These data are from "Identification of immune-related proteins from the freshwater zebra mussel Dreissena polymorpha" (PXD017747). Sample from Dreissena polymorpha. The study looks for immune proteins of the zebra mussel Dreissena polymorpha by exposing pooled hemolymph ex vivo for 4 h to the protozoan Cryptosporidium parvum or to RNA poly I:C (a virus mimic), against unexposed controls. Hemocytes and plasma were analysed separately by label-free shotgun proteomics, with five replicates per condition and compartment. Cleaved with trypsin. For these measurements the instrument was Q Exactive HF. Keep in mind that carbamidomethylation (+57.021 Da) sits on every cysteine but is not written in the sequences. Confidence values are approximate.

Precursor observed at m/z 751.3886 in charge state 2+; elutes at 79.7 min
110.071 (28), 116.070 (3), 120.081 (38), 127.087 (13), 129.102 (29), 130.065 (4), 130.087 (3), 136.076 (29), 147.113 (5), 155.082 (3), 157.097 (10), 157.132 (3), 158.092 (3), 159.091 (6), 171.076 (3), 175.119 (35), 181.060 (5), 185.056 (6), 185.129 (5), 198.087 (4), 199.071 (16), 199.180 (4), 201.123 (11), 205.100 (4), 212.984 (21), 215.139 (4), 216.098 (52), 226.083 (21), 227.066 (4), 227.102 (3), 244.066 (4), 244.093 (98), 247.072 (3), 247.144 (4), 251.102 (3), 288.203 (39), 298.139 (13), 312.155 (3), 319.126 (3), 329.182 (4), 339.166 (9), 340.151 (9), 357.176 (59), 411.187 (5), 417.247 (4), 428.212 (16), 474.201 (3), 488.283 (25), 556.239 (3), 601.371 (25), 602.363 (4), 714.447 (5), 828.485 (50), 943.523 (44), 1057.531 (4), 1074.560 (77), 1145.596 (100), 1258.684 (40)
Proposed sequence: NEMAIDNLLAEIR
Match confidence: 99%
Molecular formula: C63H108N18O22S; Precursor error: +1.3 ppm; Share of listed intensity explained: 44%; Cleavages seen: 9 of 12; Source protein: C1q domain-containing protein (DPMN_190403, A0A9D4DWS0); Location: 30-42; Species: Dreissena polymorpha; Observed mass: 1500.763 Da
Identified fragments: 157.13 (int AI-CO) | 158.09 (y1-NH3+) | 175.12 (y1+) | 185.13 (int AI) | 216.10 (a2+) | 226.08 (b2-H2O+) | 227.07 (b2-NH3+) | 244.09 (b2+) | 288.20 (y2+) | 417.25 (y3+) | 488.28 (y4+) | 601.37 (y5+) | 714.45 (y6+) | 828.49 (y7+) | 943.52 (y8+) | 1258.68 (y11+)